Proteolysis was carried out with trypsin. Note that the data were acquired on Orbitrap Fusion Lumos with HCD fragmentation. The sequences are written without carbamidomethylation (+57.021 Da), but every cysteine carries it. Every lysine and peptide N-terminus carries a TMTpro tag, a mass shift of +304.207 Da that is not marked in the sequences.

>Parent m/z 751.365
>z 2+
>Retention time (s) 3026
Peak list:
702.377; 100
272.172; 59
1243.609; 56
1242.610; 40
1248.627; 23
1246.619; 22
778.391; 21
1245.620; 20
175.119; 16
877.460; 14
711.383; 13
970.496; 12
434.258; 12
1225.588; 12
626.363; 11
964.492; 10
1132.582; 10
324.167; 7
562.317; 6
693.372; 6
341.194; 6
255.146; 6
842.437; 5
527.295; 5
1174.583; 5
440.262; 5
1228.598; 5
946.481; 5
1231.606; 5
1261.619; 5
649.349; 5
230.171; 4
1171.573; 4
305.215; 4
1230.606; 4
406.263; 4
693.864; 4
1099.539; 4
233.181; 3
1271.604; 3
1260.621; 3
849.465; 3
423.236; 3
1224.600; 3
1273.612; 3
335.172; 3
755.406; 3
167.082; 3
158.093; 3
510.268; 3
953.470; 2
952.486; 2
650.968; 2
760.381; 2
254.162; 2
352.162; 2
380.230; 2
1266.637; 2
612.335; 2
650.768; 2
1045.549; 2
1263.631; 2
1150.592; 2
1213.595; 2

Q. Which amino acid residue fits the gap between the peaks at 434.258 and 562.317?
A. A residue mass of 128.059, that of glutamine (Q), matches the observed gap of 128.059.

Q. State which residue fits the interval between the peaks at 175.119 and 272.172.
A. The observed gap, 97.053, agrees with the residue mass of proline (P), 97.053.

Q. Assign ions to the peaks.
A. 175.119 y1; 272.172 y2; 434.258 b1; 562.317 b2; 649.349 b3; 778.391 b4; 877.460 b5; 964.492 b6; 158.093 y1-NH3; 254.162 y2-H2O; 255.146 y2-NH3; 341.194 y3-H3PO4; 440.262 y4-H3PO4; 527.295 y5-H3PO4; 626.363 y6-H3PO4; 755.406 y7-H3PO4; 842.437 y8-H3PO4; 970.496 y9-H3PO4; 760.381 b4-H2O; 946.481 b6-H2O; 1045.549 b7-H2O; 1132.582 b8-H3PO4; 406.263 a1; 849.465 a5; 702.377 p-H3PO4²⁺; 305.215 cleaved tag

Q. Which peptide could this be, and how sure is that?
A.
  EQSEVSVS(+79.97)PR, probability 99%